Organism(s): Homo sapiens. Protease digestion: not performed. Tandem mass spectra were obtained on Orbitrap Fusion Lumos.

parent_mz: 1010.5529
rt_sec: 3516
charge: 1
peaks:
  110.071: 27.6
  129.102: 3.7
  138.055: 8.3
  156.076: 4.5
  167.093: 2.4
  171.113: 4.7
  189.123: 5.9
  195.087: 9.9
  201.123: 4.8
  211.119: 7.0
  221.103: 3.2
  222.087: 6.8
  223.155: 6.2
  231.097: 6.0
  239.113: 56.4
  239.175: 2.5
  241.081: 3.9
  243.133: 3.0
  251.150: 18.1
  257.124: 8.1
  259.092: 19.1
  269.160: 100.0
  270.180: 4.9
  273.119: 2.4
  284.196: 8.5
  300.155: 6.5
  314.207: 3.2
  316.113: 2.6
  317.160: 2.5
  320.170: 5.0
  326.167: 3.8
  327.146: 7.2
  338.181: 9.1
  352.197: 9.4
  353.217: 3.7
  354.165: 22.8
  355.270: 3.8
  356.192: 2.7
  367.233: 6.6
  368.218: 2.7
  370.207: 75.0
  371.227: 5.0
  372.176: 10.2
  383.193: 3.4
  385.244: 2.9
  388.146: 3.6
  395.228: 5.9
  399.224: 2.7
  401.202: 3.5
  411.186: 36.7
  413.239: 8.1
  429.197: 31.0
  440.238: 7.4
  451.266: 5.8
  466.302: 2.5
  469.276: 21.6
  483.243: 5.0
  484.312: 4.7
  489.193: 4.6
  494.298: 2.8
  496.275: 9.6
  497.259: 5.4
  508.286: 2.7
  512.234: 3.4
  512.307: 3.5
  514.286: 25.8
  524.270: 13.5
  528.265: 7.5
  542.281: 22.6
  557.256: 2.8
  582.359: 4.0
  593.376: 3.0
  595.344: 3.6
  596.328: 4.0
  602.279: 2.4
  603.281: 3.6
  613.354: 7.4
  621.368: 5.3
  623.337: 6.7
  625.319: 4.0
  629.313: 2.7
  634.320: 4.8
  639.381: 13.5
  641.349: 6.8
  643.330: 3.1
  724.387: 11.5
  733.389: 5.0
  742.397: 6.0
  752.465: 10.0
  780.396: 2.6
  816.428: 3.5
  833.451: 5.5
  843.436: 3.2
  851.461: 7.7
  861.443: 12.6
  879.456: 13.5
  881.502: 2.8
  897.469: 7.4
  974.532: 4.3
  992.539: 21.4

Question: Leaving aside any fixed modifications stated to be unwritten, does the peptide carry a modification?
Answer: No, nothing to report.

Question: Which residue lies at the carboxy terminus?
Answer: That is leucine or isoleucine (L/I).

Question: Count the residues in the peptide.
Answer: 9 residues long.

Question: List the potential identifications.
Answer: EELGLVTHL
Confidence: 99%

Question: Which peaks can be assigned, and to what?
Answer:
269.16 → y2
370.21 → y3
239.11 → int(TH)
411.19 → b4-H2O
429.20 → b4
110.07 → immonium H
514.29 → a5
542.28 → b5
469.28 → y4
992.54 → p-H2O
259.09 → b2
251.15 → y2-H2O
879.46 → b8
524.27 → b5-H2O
639.38 → y6
861.44 → b8-H2O
724.39 → b7-H2O
372.18 → b3
752.47 → y7
352.20 → y3-H2O
338.18 → int(VTH)
284.20 → int(LGL)
413.24 → int(ELGL)
851.46 → a8
613.35 → a6
211.12 → int(TH-CO)
641.35 → b6
623.34 → b6-H2O
300.16 → int(ELG)
231.10 → a2
742.40 → b7
451.27 → y4-H2O
621.37 → y6-H2O
371.23 → int(GLVT)
320.17 → int(VTH-H2O)
270.18 → int(GLV)
201.12 → int(VT)
171.11 → int(LG)
582.36 → y5
401.20 → a4
221.10 → int(TH-H2O)
314.21 → int(LVT)
243.13 → int(EL)
881.50 → y8

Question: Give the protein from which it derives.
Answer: Nuclear factor NF-kappa-B p100 subunit (NFKB2, Q00653), residues 645 to 653.

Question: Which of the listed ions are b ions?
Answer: b2, b3, b4, b5, b6, b7 and b8.

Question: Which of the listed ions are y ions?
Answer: y2, y3, y4, y5, y6, y7 and y8.